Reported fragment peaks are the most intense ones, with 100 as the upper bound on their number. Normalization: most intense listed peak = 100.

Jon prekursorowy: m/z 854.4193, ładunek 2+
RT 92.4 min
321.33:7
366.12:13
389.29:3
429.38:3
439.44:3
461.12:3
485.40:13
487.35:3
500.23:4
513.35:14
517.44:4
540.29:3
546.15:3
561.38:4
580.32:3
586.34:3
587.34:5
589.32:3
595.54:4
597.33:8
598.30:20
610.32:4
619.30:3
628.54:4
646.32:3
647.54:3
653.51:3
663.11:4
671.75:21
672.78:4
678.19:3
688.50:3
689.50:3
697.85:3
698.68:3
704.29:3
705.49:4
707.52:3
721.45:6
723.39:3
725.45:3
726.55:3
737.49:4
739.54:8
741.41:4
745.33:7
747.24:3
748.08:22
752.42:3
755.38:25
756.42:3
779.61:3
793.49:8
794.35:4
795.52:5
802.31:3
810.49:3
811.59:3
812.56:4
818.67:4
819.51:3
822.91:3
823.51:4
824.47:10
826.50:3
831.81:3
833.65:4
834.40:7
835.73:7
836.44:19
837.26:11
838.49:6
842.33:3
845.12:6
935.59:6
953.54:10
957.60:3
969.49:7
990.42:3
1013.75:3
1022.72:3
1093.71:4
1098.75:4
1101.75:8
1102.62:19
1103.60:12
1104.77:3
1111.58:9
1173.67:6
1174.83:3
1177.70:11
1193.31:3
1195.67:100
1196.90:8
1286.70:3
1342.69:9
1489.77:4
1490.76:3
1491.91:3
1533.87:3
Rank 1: AFFFPELTGTGTYTR (99%)
Theoretical neutral mass: 1706.8304 Da | Precursor error: -3.7 ppm | Share of listed intensity explained: 48% | Bonds covered: 9 of 14 | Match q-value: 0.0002 | From protein: Efflux transporter, outer membrane efflux protein (MXAN_3905, Q1D5I8) | Species: Myxococcus xanthus | Neutral mass: 1706.824 Da | Order not shown by the fragments: A1-F2, L7-T8, G9-T10, T12-T14
Peak annotations: 366.12: b3; 485.40: y9++ or a4; 513.35: b4; 540.29: y4; 580.32: y5-NH3; 597.33: y5; 598.30: y11++; 610.32: b5; 671.75: y12++; 721.45: b6-H2O; 739.54: b6; 755.38: y7; 756.42: y7 isotope; 824.47: a7; 834.40: b7-H2O; 935.59: b8-H2O; 953.54: b8; 969.49: y9; 1111.58: b10; 1177.70: y11-H2O; 1195.67: y11; 1342.69: y12; 1489.77: y13; 1490.76: y13 isotope; 1533.87: b14

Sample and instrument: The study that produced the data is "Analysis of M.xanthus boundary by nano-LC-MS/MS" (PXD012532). Material from Myxococcus xanthus DK 1622 was analysed. Sample conditions: strain: DK1622; material: colony cells from interaction zone; medium: CTT agar (1.5%); pairing: wild type with wild type (non-boundary); genotype: wild type. Protease: trypsin. Instrument used: LTQ Orbitrap Velos. Fragmentation used: CID. Expect fragment mass errors of up to 0.5 m/z.